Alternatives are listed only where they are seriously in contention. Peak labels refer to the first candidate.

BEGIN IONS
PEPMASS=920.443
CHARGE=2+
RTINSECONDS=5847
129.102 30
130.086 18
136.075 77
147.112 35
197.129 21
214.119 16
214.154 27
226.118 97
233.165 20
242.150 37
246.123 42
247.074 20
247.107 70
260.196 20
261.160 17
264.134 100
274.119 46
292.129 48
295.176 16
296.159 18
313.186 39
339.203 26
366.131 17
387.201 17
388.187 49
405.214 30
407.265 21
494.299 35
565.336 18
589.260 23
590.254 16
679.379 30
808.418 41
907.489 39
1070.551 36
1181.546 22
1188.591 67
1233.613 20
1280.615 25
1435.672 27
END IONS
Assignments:
mz,ion
129.102,y1-H2O
130.086,y1-NH3
136.075,Y immonium
147.112,y1
233.165,int(FL-CO)
260.196,y2
261.160,int(FL)
264.134,a2
274.119,b2-H2O
292.129,b2
366.131,int(SDY)
387.201,b3-H2O
388.187,b3-NH3
405.214,b3
407.265,y3
494.299,y4
565.336,y5
589.260,b5-H2O
679.379,y6
808.418,y7
907.489,y8
1070.551,y9
1233.613,y10
1435.672,y12
Proposed peptide: QYLSDYYVENASFLK
P(correct): 0.99
Modifications: none
Molecular formula: C86H122N18O27
Theoretical neutral mass: 1838.8727 Da
Backbone bonds with an ion: 12 of 14
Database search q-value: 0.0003
Order not shown by the fragments: Q1-Y2, S4-D5

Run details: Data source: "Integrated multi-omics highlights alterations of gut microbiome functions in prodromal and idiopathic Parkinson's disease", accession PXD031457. Sample conditions: organism: human gut metagenome; material: feces. The protein sample was treated with trypsin for digestion. The mass spectrometer was Q Exactive HF.